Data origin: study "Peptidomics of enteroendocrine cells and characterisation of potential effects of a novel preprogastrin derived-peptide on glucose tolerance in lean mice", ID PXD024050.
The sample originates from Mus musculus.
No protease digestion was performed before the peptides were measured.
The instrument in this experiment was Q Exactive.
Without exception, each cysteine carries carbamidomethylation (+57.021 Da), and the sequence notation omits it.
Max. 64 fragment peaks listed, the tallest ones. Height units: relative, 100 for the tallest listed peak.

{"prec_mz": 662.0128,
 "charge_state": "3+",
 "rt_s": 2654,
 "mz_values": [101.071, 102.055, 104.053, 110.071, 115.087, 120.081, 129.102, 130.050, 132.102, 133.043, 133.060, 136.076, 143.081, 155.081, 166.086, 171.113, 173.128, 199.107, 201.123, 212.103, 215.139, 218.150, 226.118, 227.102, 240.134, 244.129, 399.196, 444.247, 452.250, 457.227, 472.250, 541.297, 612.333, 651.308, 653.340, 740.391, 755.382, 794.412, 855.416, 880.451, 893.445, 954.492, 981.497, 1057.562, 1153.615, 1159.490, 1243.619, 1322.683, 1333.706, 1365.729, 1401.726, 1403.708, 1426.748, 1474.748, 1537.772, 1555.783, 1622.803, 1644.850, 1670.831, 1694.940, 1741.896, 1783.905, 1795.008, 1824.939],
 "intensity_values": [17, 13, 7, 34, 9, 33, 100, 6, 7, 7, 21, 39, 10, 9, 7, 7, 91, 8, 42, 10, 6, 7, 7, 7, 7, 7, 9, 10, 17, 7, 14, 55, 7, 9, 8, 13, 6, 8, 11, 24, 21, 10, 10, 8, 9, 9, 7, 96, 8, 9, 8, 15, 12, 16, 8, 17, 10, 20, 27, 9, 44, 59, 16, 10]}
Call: TVLDESSVAKVDGAAPPEKA
Estimated probability: 99%
Other candidates: none close
Chemical formula: C85H142N22O32
Precursor error: +0.3 ppm
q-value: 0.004
Protein match: All-trans-retinol dehydrogenase [NAD(+)] ADH7 (Adh7, Q64437)
Protein positions: 150-169
Assignments:
m/z 102.06: immonium E
m/z 115.09: int. AA-28
m/z 143.08: int. AA
m/z 171.11: int. VA
m/z 173.13: a2
m/z 199.11: int. PE-28
m/z 201.12: b2
m/z 218.15: y2
m/z 227.10: int. PE
m/z 240.13: int. AAP
m/z 444.25: y4
m/z 452.25: int. PPEK
m/z 457.23: int. VLDE
m/z 541.30: y5
m/z 612.33: y6
m/z 740.39: y8
m/z 855.42: y9
m/z 954.49: y10
m/z 1153.62: y12
m/z 1322.68: y14-17
m/z 1426.75: y15
m/z 1537.77: y16-18
m/z 1555.78: y16
m/z 1670.83: y17
m/z 1783.91: y18